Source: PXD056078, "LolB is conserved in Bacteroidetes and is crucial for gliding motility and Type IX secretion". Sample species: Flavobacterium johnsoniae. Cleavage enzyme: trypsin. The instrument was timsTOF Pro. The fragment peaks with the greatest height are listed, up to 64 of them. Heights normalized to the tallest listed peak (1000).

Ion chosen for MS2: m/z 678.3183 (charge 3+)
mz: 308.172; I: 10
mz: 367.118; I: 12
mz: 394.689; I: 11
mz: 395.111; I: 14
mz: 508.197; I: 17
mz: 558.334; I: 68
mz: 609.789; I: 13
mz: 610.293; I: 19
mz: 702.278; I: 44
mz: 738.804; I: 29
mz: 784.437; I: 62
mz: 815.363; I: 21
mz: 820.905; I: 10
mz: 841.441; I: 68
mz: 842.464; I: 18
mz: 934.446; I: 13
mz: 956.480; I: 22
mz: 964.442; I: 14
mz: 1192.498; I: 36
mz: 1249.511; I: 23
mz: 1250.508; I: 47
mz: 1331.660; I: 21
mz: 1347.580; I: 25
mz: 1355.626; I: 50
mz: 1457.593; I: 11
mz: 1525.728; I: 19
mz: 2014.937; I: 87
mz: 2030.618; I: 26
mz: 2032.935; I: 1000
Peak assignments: [(558.334, "y5"), (784.437, "y7 +PE"), (841.441, "y8 +G"), (956.480, "y9 +D"), (609.789, "y11^2 +FD"), (1331.660, "y12 +I"), (1525.728, "y14 +GH"), (395.111, "b4"), (508.197, "b5 +L"), (702.278, "b7 +GH"), (815.363, "b8 +I"), (1192.498, "b11 +FDD"), (1249.511, "b12 +G"), (1457.593, "b14-18"), (367.118, "a4"), (2032.935, "prec"), (308.172, "internal GHL"), (610.293, "y11^2+i")]
Best match: C[+39.9949]GGHLGHIFDDGPEPTGKR
Confidence: 0.35